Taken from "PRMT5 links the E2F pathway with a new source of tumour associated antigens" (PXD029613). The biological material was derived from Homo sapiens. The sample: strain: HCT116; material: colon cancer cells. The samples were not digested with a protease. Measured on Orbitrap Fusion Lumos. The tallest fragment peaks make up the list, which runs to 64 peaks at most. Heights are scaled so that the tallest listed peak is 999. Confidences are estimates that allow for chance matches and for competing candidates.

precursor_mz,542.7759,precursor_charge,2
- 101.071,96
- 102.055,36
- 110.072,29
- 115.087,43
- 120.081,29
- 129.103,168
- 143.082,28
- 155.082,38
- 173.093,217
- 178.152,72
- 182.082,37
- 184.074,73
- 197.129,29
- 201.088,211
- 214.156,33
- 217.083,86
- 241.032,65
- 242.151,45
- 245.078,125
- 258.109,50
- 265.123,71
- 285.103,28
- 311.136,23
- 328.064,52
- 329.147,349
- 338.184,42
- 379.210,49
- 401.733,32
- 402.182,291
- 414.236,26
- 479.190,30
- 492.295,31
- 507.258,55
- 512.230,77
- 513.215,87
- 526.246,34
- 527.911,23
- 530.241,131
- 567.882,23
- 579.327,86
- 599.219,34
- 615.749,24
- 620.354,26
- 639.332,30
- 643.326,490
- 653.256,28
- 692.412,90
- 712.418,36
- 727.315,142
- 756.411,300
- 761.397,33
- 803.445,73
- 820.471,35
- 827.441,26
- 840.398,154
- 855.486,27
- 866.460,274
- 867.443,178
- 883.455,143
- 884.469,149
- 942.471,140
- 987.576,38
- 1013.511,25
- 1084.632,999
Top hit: AEQILQHM[Oxidation]V (0.99)
Matched intensity: 49%
Bond coverage: 7 of 8
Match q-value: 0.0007
Protein: E3 ubiquitin-protein ligase ARIH1 (ARIH1, Q9Y4X5)
Residues: 106-114
Species: Homo sapiens
Residues the ladder does not order: M8-V9
Assignments: 101.07 [Imm-Q]; 102.06 [Imm-E]; 110.07 [Imm-H]; 173.09 [a2]; 201.09 [b2]; 265.12 [y2]; 311.14 [b3-H2O]; 329.15 [b3]; 338.18 [y3-CH4SO]; 379.21 [int(LQH)]; 402.18 [y3]; 492.30 [int(ILQH)]; 507.26 [y8²⁺]; 512.23 [y4-H2O]; 513.22 [y4-NH3]; 526.25 [int(LQHM[Oxidation])]; 530.24 [y4]; 579.33 [y5-CH4SO]; 643.33 [y5]; 692.41 [y6-CH4SO]; 756.41 [y6]; 820.47 [y7-CH4SO]; 867.44 [y7-NH3]; 884.47 [y7]; 1013.51 [y8]